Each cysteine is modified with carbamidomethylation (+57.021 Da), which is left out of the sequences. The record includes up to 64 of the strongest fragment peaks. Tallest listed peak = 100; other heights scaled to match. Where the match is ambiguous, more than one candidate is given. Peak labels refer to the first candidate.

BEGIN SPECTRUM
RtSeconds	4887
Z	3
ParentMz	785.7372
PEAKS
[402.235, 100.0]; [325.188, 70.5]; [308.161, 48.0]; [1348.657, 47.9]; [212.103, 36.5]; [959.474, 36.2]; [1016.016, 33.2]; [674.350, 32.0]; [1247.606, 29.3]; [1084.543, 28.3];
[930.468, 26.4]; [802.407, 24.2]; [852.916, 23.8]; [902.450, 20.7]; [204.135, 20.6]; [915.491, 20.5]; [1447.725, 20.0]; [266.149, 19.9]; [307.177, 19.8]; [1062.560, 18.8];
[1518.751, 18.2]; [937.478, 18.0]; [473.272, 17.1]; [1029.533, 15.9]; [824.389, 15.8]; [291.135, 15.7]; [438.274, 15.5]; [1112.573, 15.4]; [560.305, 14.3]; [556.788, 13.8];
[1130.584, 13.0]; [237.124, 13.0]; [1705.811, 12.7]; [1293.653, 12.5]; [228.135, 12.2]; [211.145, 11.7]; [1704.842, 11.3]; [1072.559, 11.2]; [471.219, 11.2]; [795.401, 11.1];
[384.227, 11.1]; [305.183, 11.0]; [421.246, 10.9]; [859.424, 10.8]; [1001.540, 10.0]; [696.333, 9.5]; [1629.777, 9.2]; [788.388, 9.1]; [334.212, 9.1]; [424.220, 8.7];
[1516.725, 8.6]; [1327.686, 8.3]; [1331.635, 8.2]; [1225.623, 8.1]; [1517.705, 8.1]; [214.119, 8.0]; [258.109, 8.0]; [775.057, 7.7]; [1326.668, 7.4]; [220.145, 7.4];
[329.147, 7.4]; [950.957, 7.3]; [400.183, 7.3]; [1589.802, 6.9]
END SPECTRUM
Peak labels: [(204.135, "y2"), (305.183, "y3"), (402.235, "y4"), (473.272, "y5"), (560.305, "y6"), (674.350, "y7"), (802.407, "y8"), (915.491, "y9"), (1062.560, "y10"), (1225.623, "y11"), (1326.668, "y12"), (852.916, "y16++"), (902.450, "y17++"), (959.474, "y18++"), (1016.016, "y19++"), (1072.559, "y20++"), (212.103, "b2"), (325.188, "b3"), (438.274, "b4"), (788.388, "b7"), (859.424, "b8"), (930.468, "b9"), (1029.533, "b10"), (1130.584, "b11"), (1293.653, "b12"), (384.227, "y4-H2O"), (228.135, "y5-H2O++"), (950.957, "y18-NH3++"), (307.177, "b3-H2O"), (308.161, "b3-NH3"), (421.246, "b4-NH3"), (1112.573, "b11-H2O"), (1001.540, "a10"), (211.145, "internal-PL"), (214.119, "internal-NV")]
Suggested sequence: NPLLNVDAAVTYFLQNSAPTGK with a sodium ion in place of a proton (+21.982 Da) (unlocalised)
Confidence: 90%
Lower-ranked matches: none

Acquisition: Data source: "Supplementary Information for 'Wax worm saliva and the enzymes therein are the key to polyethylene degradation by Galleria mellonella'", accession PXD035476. The sample analysed here came from Galleria mellonella. The digestion used trypsin. What were the spectra measured on? Q Exactive HF.